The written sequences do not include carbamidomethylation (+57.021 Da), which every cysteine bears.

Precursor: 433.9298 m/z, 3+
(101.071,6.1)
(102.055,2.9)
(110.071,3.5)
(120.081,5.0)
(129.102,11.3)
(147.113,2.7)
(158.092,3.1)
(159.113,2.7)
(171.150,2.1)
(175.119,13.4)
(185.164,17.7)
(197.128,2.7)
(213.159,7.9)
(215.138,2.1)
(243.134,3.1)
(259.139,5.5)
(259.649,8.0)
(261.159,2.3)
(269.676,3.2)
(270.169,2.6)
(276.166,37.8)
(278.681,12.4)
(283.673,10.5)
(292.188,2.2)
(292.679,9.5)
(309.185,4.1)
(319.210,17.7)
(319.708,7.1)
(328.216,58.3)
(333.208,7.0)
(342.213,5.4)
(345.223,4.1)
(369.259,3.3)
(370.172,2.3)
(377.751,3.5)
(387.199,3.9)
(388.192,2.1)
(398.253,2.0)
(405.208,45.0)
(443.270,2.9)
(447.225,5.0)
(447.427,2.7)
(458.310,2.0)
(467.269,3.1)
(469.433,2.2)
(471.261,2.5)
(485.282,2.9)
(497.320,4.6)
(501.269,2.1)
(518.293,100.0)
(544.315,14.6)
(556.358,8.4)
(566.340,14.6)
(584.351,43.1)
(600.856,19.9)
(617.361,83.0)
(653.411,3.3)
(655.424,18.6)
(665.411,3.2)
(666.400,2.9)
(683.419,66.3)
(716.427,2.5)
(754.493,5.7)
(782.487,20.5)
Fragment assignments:
ion	m/z
y(1)	175.119
y(2)	276.166
y(3)	405.208
y(4)	518.293
y(4)^2+	259.649
y(5)	617.361
y(5)^2+	309.185
y(6)	716.427
y(9)^2+	544.315
y(10)^2+	600.856
b(2)	213.159
b(3)	369.259
b(4)	497.320
b(5)	584.351
b(5)^2+	292.679
b(6)	683.419
b(6)^2+	342.213
b(7)	782.487
y(1)-NH3	158.092
y(2)-NH3	259.139
y(3)-H2O	387.199
y(4)-NH3	501.269
b(5)-H2O	566.340
b(5)-H2O^2+	283.673
b(6)-H2O	665.411
b(6)-H2O^2+	333.208
a(2)	185.164
a(5)	556.358
a(6)	655.424
a(7)	754.493
int. LE-CO	215.138
int. LE	243.134
int. LRQ	398.253
int. LRQS	485.282
immonium Q	101.071
immonium E	102.055
Match: VLRQSVVLETR
Posterior probability: 0.99
Alternatives: none close
Chemical formula: C56H102N18O17; Error: +0.4 ppm; Explained intensity: 78%; Cleavages seen: 10 of 10; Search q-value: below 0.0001

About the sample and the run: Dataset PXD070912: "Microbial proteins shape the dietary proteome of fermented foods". The proteins had been digested by trypsin. Spectra were acquired by HCD fragmentation; the instrument was Orbitrap Exploris 480.